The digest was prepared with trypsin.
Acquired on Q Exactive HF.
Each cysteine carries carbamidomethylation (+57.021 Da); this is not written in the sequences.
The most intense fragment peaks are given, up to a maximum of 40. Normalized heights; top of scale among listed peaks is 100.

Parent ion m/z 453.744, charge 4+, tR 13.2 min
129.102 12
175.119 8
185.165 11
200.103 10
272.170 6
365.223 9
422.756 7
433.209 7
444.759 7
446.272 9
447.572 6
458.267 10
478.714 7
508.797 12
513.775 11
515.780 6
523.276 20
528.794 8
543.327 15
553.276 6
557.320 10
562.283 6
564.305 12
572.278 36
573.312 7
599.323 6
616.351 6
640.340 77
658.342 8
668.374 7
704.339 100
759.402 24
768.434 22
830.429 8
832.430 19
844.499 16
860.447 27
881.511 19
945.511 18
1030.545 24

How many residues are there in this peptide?
It contains 16 residues.

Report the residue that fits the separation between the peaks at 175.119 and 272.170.
The gap comes to 97.051. The residue that fits is proline (P), residue mass 97.053.

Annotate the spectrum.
{"y1": 175.119, "y2": 272.170, "y9(2+)": 515.780, "y10(2+)": 564.305, "b5": 572.278, "y5-H2O": 640.340, "y5": 658.342, "y6": 759.402, "y7": 860.447, "y9": 1030.545}

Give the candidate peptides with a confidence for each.
KGEQELPGLTTEEKPR - 0.99

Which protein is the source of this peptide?
40S ribosomal protein S6 (PPAR00522_LOCUS1364, A0A7S0UK36, Polytomella parva), residues 118 to 133.